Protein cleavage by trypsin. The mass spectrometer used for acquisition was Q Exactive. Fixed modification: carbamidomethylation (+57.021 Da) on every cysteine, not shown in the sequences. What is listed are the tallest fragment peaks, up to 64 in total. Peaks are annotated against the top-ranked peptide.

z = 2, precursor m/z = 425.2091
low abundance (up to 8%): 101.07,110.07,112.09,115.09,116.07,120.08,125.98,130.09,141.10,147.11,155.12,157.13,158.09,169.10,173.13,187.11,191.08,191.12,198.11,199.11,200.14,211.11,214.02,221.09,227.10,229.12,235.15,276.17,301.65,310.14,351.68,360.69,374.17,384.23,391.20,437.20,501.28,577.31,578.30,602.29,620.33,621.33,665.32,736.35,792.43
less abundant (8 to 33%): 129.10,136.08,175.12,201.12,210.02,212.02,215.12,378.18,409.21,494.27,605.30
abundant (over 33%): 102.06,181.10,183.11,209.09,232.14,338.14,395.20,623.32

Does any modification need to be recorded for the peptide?
No, none.

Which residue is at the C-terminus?
R = arginine.

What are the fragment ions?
{"y3": 395.20, "y2": 232.14, "b2-H2O": 209.09, "b3-H2O": 338.14, "y5": 623.32, "a1": 102.06, "y5-H2O": 605.30, "y4": 494.27, "y1": 175.12, "Imm-Y": 136.08, "internal-EV-CO": 201.12, "y3-NH3": 378.18, "y2-NH3": 215.12, "y1-NH3": 158.09, "y6^2": 360.69, "a2": 199.11, "internal-EV": 229.12, "b4-H2O": 437.20, "Imm-R-NH3": 112.09, "b2": 227.10, "internal-YG": 221.09, "internal-EV-H2O": 211.11, "y6-H2O^2": 351.68}

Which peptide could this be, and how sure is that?
* EPEVYGR: 99%

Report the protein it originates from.
3-dehydroquinate dehydratase (aroQ, Q2SZD8, Burkholderia thailandensis), residues 76 to 82.